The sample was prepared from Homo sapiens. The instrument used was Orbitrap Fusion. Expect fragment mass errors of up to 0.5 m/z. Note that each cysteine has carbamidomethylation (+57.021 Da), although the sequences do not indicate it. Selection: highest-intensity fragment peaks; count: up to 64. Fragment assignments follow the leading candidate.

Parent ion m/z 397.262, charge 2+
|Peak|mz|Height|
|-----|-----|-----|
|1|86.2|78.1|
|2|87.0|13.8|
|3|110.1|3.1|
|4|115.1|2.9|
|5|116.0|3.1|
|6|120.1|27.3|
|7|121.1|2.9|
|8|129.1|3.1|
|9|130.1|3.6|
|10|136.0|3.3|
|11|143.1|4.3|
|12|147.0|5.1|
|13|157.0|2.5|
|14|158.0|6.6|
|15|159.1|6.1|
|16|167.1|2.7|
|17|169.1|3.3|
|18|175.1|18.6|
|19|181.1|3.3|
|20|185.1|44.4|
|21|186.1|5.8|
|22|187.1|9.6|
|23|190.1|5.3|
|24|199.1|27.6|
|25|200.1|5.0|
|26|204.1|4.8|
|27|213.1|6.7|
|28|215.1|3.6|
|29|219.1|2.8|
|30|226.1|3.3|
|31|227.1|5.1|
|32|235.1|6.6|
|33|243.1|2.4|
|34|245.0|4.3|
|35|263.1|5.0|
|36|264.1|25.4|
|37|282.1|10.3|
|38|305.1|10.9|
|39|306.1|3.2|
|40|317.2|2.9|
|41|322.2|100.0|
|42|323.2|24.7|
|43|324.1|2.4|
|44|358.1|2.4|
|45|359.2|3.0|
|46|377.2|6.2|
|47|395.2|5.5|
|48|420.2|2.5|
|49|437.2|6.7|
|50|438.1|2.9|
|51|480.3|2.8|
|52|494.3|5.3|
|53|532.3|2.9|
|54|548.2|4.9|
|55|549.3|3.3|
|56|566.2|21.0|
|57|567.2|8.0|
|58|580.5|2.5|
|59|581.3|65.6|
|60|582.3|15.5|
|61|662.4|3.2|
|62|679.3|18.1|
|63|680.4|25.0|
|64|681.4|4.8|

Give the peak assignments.
167.1  y1-H2O
185.1  y1 or a2
213.1  b2
264.1  y2-H2O
282.1  y2 or b3-H2O
377.2  y3-H2O
395.2  y3
581.3  y5
582.3  y5 13C
662.4  y6-H2O
680.4  y6
681.4  y6 13C

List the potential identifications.
IVSVLPR(+10.01)
Confidence: 0.99